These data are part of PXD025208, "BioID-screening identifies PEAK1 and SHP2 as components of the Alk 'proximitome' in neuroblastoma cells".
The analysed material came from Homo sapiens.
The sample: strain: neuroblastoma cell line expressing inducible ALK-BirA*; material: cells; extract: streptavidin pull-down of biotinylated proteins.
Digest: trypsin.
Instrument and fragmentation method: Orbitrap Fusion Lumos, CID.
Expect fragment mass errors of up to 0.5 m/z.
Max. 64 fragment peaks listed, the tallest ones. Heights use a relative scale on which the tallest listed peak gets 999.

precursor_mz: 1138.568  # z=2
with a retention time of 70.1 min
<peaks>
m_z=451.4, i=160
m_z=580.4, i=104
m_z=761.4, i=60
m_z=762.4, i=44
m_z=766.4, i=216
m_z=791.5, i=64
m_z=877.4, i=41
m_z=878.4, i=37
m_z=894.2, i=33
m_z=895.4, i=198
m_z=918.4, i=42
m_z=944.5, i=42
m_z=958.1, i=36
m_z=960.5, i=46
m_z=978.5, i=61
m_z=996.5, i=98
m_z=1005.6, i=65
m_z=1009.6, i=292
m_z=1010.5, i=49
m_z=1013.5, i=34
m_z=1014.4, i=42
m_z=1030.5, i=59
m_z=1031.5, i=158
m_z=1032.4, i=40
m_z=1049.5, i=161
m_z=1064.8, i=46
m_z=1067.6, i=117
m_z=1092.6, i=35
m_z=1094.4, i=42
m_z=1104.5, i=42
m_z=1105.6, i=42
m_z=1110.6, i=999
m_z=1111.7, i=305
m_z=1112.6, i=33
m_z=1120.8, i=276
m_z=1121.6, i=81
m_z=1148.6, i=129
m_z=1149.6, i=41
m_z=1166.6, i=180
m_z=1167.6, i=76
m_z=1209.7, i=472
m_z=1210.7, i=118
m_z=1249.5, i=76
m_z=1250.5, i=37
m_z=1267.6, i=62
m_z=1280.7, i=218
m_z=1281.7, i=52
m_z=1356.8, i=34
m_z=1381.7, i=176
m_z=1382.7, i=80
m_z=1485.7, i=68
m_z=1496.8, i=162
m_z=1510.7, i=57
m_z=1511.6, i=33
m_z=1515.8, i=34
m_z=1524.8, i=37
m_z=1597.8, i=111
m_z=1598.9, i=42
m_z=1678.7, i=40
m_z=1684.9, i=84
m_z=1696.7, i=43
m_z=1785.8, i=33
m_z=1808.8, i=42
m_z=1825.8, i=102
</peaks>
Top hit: TFLETSTDTAVTNEWEK(+304.21)
Posterior probability: 99%
Modified residues: a TMTpro tag on K17 | Chemical formula: C94[13C]7H155N21[15N]2O36 | Matched intensity: 76% | Source protein: Band 4.1-like protein 3 (EPB41L3, Q9Y2J2) | Position in protein: 741-757 | Taxon: Homo sapiens | Neutral mass: 2275.121 Da
Peaks accounted for: y1 (451.4), y2 (580.4), y3 (766.4), y5 (1009.6), y6 (1110.6), y7 (1209.7), y8 (1280.7), y9 (1381.7), y10 (1496.8), y11 (1597.8), y12 (1684.9), y13 (1785.8), y14 2+ (958.1), y15 2+ (1014.4), b8 (895.4), b9 (996.5), b10 (1067.6), b11 (1166.6), b12 (1267.6), b14 (1510.7), b15 (1696.7), b16 (1825.8), y6-H2O (1092.6), b9-H2O (978.5), b10-H2O (1049.5), b11-H2O (1148.6), b15-H2O (1678.7), b16-NH3 (1808.8), y5 iso1 (1010.5), y6 iso1 (1111.7), b11-H2O iso1 (1149.6), b11 iso1 (1167.6), y7 iso1 (1210.7), y8 iso1 (1281.7), y9 iso1 (1382.7), b14 iso1 (1511.6), y11 iso1 (1598.9)